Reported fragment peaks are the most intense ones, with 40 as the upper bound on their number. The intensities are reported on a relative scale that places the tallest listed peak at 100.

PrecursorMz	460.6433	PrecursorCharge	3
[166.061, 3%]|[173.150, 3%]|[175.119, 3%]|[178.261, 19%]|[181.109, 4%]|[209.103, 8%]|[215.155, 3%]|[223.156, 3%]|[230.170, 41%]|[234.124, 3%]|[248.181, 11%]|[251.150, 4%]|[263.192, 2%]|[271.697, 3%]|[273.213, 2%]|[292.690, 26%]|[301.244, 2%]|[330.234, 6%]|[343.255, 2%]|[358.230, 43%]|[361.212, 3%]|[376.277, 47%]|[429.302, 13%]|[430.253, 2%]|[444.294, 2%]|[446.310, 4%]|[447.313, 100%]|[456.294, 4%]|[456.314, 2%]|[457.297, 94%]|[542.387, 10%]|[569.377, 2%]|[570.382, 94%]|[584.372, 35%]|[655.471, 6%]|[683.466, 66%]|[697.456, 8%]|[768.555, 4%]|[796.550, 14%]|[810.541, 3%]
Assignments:
376.277  y(1) +K(tmt)
447.313  y(2) +A
584.372  y(3) +H
292.690  y(3)++
697.456  y(4) +L
810.541  y(5) +L
358.230  b(1) +(tmt)-Q
457.297  b(2) +V
570.382  b(3) +I
683.466  b(4) +L
796.550  b(5) +L
330.234  a(1)
429.302  a(2)
542.387  a(3)
655.471  a(4)
768.555  a(5)
181.109  int HA-CO
209.103  int HA
223.156  int LH-CO
251.150  int LH
230.170  cleaved tag
Assignment: (tmt)-QVILLHAK(tmt)
P(correct): 99%
Error: +1.1 ppm; Explained intensity: 89%; Protein: Dephospho-CoA kinase domain-containing protein (Dcakd, G3HLM0); Location: 188-195; Order taken from the database: none

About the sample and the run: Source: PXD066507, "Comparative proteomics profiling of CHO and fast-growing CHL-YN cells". The biological source of the sample is Cricetulus griseus. Experimental condition: tmt channels: CHO-K1-IgG cells, CHL-YN-IgG cells, lung tissue (triplicates); fraction: 24. Digest: trypsin. Acquisition: HCD on Orbitrap Fusion Lumos.